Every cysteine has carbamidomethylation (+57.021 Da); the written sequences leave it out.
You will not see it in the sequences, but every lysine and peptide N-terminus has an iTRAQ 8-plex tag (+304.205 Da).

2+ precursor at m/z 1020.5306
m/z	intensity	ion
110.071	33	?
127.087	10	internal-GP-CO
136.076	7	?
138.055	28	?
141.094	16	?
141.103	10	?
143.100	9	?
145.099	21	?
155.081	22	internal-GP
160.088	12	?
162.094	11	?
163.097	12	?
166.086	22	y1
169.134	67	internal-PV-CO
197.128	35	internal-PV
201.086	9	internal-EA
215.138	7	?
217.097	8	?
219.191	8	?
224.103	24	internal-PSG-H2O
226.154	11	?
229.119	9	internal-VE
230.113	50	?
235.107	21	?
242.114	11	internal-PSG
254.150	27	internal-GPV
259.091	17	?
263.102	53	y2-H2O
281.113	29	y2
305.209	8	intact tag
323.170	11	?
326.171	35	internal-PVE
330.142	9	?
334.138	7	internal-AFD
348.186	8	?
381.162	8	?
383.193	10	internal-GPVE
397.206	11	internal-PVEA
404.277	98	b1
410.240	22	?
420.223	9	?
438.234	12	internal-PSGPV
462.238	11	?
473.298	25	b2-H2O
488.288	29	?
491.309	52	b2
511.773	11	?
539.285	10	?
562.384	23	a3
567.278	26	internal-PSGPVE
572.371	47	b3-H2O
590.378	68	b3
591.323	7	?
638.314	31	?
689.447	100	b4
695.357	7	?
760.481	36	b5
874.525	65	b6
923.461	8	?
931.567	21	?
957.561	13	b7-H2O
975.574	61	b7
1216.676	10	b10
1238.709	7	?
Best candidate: VSVVANTPSGPVEAFDF - secure, 99%
PTMs: only the fixed ones; Molecular formula: C86[13C]7H142N21[15N]O29; Theoretical neutral mass: 2039.0518 Da; Error: -2.5 ppm; Intensity explained: 68%; Backbone bonds with an ion: 10 of 16; Protein: Collagen alpha-3(VI) chain (COL6A3, P12111); Protein's organism: Homo sapiens; Cleavage: one end was not made by the enzyme; Residues whose order the peaks leave open: P8-G10, P11-F15

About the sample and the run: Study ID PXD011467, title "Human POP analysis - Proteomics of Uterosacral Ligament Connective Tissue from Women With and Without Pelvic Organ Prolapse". Species sampled: Homo sapiens. Proteins were cut into peptides with trypsin. Instrument used: Q Exactive.